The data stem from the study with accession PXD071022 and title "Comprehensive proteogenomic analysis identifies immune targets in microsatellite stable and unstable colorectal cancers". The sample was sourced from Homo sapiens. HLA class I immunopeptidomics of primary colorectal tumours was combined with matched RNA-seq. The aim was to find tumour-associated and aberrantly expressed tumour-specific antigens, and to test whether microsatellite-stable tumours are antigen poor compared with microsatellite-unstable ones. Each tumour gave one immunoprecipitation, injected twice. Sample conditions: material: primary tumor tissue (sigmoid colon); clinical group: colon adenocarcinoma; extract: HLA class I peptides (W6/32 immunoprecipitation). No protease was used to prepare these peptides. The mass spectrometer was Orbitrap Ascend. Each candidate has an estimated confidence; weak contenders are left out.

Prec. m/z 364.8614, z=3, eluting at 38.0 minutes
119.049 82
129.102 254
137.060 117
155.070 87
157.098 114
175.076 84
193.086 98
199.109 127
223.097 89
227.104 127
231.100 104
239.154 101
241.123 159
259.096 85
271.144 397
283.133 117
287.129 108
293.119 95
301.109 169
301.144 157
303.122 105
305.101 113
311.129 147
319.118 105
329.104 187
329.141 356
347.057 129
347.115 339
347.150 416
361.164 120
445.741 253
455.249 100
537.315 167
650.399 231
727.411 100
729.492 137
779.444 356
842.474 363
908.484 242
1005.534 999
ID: SPEELARKY
Probability: 99%
PTMs: none
Share of listed intensity explained: 31%
Bonds covered: 5 of 8
Protein's organism: Homo sapiens
Assigned peaks: 537.315: y4 | 650.399: y5 +L | 779.444: y6 +E | 908.484: y7 +E | 1005.534: y8 +P | 445.741: y7-H2O++ | 157.098: a2